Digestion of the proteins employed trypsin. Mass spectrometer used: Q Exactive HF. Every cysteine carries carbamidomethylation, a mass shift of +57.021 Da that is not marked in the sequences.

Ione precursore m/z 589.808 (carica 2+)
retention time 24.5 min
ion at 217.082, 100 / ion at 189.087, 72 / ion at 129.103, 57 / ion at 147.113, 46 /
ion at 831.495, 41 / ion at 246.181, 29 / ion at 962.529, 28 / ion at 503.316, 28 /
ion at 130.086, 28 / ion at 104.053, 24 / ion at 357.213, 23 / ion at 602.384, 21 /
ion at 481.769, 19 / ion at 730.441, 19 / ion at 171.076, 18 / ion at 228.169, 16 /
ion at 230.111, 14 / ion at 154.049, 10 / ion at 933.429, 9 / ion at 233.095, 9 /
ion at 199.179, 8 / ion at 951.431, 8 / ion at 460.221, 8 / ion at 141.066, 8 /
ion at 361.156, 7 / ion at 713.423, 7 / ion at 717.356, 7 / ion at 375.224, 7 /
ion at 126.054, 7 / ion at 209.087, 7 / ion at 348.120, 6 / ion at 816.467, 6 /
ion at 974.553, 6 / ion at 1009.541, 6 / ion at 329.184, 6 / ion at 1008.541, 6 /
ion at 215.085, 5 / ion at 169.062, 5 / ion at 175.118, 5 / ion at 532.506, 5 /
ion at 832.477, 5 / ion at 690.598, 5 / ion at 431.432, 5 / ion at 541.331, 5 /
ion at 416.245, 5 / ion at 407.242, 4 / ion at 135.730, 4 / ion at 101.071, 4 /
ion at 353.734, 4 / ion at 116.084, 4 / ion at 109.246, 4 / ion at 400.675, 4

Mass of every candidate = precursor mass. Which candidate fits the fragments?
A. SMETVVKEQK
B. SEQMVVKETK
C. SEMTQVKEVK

C. Number of matched b and y ions: 5 for A, 4 for B and 13 for C.

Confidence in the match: 0.99
Fragment assignments: {"217.082": "b(2)", "189.087": "a(2)", "129.103": "y(1)-H2O", "147.113": "y(1)", "831.495": "y(7)", "246.181": "y(2)", "962.529": "y(8)", "503.316": "y(4)", "130.086": "y(1)-NH3", "104.053": "imm(M)", "357.213": "y(3)-H2O", "602.384": "y(5)", "481.769": "y(8)^2+", "730.441": "y(6)", "228.169": "y(2)-H2O", "230.111": "internal-TQ", "933.429": "b(8)", "233.095": "internal-MT", "460.221": "internal-MTQV", "361.156": "internal-MTQ", "713.423": "y(6)-NH3", "375.224": "y(3)", "348.120": "b(3)", "215.085": "internal-MT-H2O", "416.245": "y(7)^2+", "407.242": "y(7)-H2O^2+", "101.071": "imm(Q)"}